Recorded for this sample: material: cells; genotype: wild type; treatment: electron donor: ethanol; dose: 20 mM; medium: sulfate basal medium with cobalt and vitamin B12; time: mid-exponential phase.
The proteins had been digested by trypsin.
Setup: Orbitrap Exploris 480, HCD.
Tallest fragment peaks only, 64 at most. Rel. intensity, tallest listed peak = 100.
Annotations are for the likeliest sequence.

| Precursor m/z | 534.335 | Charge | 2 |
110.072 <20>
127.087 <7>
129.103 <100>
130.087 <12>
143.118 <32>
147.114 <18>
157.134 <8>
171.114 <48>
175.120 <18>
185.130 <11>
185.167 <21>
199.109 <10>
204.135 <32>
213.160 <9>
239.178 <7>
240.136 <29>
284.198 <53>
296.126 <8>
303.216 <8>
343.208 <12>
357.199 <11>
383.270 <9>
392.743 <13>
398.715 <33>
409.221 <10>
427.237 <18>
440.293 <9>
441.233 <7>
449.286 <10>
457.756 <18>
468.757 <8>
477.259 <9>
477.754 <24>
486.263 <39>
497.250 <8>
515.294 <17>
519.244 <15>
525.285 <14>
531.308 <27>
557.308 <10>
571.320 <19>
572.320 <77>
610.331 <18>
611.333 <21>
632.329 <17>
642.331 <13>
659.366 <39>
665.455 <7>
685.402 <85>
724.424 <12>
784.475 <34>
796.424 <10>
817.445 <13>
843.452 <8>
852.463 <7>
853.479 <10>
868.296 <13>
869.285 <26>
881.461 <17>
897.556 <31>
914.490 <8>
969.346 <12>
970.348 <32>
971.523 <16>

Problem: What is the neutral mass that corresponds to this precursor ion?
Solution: It is 1066.655 Da, since (m/z − 1.00728) × 2 gives that value.

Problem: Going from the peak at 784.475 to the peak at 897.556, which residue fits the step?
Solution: The residue matching the gap of 113.081 is leucine or isoleucine (L/I), residue mass 113.084.

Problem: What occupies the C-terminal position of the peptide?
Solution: Residue: lysine (K).

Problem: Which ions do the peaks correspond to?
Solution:
y1-H2O 129.10
y1-NH3 130.09
a2 143.12
y1 147.11
b2 171.11
b3 284.20
y2 303.22
y6(2+) 343.21
b4 383.27
y7(2+) 392.74
y8(2+) 449.29
y4 515.29
y5 572.32
y6 685.40
y7 784.48
y8 897.56

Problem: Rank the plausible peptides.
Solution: AVLVLGPDRK
Match confidence: high, 99%
Probably mixed in: LGTHQGLWR [z=2] - y1 175.12, b4 409.22, y4 531.31, y5 659.37, y6 796.42